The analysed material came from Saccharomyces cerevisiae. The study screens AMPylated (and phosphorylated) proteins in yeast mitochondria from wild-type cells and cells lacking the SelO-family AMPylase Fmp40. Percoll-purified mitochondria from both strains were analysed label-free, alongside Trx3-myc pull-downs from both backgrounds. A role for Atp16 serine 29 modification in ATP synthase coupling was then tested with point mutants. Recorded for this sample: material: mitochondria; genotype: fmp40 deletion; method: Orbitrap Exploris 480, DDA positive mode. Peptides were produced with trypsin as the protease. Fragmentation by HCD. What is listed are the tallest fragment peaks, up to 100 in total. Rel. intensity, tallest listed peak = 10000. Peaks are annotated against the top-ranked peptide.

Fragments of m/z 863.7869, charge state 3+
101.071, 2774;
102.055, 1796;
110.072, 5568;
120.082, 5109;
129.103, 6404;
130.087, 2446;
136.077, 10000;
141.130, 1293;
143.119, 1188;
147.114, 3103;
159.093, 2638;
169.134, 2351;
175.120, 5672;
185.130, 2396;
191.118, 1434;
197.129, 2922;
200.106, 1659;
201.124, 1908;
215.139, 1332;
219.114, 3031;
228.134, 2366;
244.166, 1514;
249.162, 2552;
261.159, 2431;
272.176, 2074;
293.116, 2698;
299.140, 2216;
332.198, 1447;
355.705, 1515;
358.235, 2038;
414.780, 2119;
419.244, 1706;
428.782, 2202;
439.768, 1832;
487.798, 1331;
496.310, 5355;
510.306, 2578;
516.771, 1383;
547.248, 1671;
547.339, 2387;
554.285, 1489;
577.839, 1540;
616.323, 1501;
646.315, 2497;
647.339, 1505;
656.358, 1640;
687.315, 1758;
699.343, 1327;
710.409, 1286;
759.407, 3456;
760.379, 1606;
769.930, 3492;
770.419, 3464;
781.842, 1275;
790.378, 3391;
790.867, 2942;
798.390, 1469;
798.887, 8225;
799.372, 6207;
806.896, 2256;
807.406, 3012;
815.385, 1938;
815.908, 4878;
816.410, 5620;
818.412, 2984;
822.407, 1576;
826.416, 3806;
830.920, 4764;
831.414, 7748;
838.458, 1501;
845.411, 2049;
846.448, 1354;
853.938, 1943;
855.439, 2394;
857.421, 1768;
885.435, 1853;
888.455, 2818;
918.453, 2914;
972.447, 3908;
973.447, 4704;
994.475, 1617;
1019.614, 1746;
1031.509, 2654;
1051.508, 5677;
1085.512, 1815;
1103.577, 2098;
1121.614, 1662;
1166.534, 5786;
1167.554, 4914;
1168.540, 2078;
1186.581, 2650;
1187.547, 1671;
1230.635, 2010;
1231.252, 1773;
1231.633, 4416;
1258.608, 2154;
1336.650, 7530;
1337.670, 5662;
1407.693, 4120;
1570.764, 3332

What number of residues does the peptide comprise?
21 amino acid residues.

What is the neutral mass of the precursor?
Applying (m/z − 1.00728) × 3 yields 2588.339 Da.

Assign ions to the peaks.
| m/z | ion |
|---|---|
| 175.120 | y1 |
| 547.248 | y4 |
| 646.315 | y5 |
| 759.407 | y6 |
| 888.455 | y7 |
| 1051.508 | y8 |
| 1166.534 | y9 |
| 1336.650 | y11 |
| 1407.693 | y12 |
| 1570.764 | y13 |
| 419.244 | b3 |
| 547.339 | b4 |
| 428.782 | b7++ |
| 1019.614 | b8 |
| 510.306 | b8++ |
| 769.930 | b13++ |
| 101.071 | imm Q |
| 102.055 | imm E |
| 136.077 | imm Y |

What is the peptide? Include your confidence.
RYVKPVLYYAGLDYELVQEDR 0.99

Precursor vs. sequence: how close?
Theoretical m/z 863.7831; mass error +4.4 ppm.

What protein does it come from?
Mitochondrial import inner membrane translocase subunit TIM54 (TIM54, P47045), residues 108 to 128.

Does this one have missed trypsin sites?
1 left uncut: after R1.

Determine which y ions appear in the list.
y1, y4, y5, y6, y7, y8, y9, y11, y12 and y13.